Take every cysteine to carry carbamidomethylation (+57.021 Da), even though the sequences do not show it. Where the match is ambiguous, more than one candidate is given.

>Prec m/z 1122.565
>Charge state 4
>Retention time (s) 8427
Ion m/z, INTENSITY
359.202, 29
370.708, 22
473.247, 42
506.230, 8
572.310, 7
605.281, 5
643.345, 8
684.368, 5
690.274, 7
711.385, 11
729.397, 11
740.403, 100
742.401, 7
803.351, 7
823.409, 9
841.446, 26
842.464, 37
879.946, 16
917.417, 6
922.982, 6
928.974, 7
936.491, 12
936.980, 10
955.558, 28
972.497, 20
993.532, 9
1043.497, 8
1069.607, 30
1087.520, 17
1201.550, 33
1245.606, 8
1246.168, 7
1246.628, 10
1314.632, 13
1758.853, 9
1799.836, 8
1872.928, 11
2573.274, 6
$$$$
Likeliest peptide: THLYTLILNPDNSFEILVDQYVVNSGNLLNDMTPAVNPSR
Confidence in the match: strong, 90%
Calculated monoisotopic mass: 4486.2479 Da | Bond coverage: 17 of 39 | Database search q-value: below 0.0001 | Precursor neutral mass: 4486.231 Da | Stretches of unproven order: T1-L6, P10-E15, L17-V23, N24-L28, P38-R40
Assigned peaks: 740.403 [y7], 473.247 [y4], 842.464 [b7], 1201.550 [y11], 1069.607 [b9], 359.202 [y3], 955.558 [b8], 841.446 [y8], 370.708 [y7^2], 972.497 [y9], 1087.520 [y10], 879.946 [b15^2], 1314.632 [y12], 936.491 [b16^2], 729.397 [b6], 711.385 [b6-H2O], 1758.853 [b15], 1799.836 [y17], 643.345 [y6], 572.310 [y5], 690.274 [PDNSFE internal]

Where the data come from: The origin of the sample is Cricetulus griseus. Sample details: strain: CHO-K1 (monoclonal antibody producing); material: cells; medium: SFM-II; treatment: temperature shift to 31 °C. Digestion was done with trypsin. How were the spectra acquired? On Orbitrap Eclipse, using HCD.